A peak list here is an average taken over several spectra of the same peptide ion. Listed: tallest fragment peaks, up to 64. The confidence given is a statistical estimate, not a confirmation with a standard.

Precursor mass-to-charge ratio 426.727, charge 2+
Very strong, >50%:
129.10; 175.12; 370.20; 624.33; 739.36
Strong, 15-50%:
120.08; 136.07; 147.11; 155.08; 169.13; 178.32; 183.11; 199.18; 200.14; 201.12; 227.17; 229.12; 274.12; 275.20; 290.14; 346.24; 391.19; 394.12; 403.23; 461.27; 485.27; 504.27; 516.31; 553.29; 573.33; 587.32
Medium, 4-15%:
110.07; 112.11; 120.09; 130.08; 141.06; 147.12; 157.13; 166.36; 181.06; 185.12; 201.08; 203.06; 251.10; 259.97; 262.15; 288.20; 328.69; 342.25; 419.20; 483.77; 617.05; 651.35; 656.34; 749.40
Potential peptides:
  LDYDAKK | 99%
Matched intensity: 36%
Backbone bonds with an ion: 6 of 6
Protein: Peptide chain release factor RF2 (prfB, P07012)
Organism: Escherichia coli
Residues whose order the peaks leave open: none
Interpreted peaks: y6 = 739.36, y1-18 = 129.10, y5 = 624.33, a2 = 201.12, Y immonium = 136.07, b2 = 229.12, y1 = 147.11, y2 = 275.20, y3 = 346.24, y4 = 461.27, int DYD = 394.12, y1-17 = 130.08

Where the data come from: Sample organism: Escherichia coli. Fragmentation was carried out by HCD.